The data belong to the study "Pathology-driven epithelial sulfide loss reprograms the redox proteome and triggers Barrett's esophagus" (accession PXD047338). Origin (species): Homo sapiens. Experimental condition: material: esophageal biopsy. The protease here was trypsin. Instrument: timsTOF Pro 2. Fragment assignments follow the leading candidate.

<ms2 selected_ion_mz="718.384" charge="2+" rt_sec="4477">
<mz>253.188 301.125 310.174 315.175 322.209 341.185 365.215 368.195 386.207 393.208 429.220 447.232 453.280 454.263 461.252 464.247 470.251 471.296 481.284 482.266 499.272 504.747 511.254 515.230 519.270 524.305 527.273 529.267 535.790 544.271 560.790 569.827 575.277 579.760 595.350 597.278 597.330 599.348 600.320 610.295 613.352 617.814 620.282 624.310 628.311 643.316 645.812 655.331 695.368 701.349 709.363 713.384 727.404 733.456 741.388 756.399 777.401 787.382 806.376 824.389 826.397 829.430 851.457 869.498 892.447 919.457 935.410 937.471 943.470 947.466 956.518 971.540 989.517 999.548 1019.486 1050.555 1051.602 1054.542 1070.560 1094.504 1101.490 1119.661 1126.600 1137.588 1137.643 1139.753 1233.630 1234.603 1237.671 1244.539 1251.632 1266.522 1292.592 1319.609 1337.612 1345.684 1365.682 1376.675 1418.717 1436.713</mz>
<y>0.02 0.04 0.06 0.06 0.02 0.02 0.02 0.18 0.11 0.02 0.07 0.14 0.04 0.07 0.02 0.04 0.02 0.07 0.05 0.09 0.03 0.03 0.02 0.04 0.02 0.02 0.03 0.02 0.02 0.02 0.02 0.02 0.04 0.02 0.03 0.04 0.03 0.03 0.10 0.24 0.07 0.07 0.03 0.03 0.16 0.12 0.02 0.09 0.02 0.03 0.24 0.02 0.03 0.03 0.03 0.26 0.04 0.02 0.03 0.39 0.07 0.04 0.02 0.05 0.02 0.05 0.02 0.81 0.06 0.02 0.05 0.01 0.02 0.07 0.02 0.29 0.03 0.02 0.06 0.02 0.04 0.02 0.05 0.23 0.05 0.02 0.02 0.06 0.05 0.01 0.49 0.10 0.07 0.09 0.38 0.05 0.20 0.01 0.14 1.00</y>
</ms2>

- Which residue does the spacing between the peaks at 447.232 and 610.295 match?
  Observed 163.063, residue mass 163.063, matched to tyrosine (Y).

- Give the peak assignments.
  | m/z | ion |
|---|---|
| 310.174 | y2 +KY |
| 447.232 | y3 +H |
| 610.295 | y4 +Y |
| 709.363 | y5 +V |
| 824.389 | y6 +D |
| 937.471 | y7 +I |
| 1050.555 | y8 +I |
| 1137.588 | y9 +S |
| 1251.632 | y10 +N |
| 989.517 | b9 |
| 429.220 | y3-H2O |
| 806.376 | y6-H2O |
| 919.457 | y7-H2O |
| 560.790 | y9-NH3²⁺ |
| 1233.630 | y10-H2O |
| 1234.603 | y10-NH3 |
| 368.195 | b4-H2O |

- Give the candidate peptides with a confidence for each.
  1) ALNSIIDVYHKY 0.99

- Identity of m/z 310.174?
  The peak at m/z 310.174 is the ion y2, which here means the last 2 residues (KY), charge 1+.

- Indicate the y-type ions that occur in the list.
  y2, y3, y4, y5, y6, y7, y8, y9 and y10.

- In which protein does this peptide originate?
  Protein S100-A8 (S100A8, P05109), residues 8 to 19.